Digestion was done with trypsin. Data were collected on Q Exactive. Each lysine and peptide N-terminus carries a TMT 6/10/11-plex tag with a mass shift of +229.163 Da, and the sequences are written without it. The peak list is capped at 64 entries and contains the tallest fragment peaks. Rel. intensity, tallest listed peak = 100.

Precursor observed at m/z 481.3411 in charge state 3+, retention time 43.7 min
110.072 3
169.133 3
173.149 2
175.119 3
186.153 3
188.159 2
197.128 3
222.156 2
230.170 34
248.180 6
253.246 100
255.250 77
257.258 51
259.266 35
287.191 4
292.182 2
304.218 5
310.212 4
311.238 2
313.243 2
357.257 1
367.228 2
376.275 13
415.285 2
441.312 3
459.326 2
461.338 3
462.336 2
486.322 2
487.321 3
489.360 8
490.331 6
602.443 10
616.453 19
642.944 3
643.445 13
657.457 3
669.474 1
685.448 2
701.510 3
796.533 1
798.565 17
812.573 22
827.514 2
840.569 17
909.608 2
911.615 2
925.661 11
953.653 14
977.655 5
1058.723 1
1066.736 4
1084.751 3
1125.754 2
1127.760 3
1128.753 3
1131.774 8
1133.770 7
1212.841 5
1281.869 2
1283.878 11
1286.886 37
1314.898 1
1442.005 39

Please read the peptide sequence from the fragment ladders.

The precursor, m/z 481.3411 with charge state 3+, has neutral mass 1441.001 Da.

Start at 19.018 (water plus a proton) and follow the y series from the C-terminus:
y1 376.275: +357.257 = K(+229.16)
y2 489.360: +113.085 = L/I
y3 602.443: +113.083 = L/I
y4 701.510: +99.067 = V
y5 798.565: +97.055 = P
Whole peptide (MH+) minus the last y ion: 643.44 = perhaps G + K(+229.16), after taking off the terminal +229.16 (order unknown)

b ladder (N-terminus first), start = proton (1.007):
b1 287.191: +286.184 = G with the terminal +229.16
b 840.569: +553.378 = a gap that this step does not resolve
b 953.653: +113.084 = L/I
b 1066.736: +113.083 = L/I
Remainder from the last b ion to MH+ minus water: 357.26 = K(+229.16)

Given the precursor mass, the b ion at 287.191 and the y ion at 798.565 break bonds that are 357.26 apart: K(+229.16)

Match = GKPVLLK, mass (calc.) = 1441.000 Da. The ladders do not distinguish L from I.

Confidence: 99%
Fragment annotation: 1442.005 (prec) | 230.170 (intact tag) | 812.573 (a4) | 616.453 (a2) | 840.569 (b4) | 798.565 (y5) | 953.653 (b5) | 376.275 (y1) | 925.661 (a5) | 602.443 (y3) | 489.360 (y2) | 1066.736 (b6) | 287.191 (b1) | 701.510 (y4)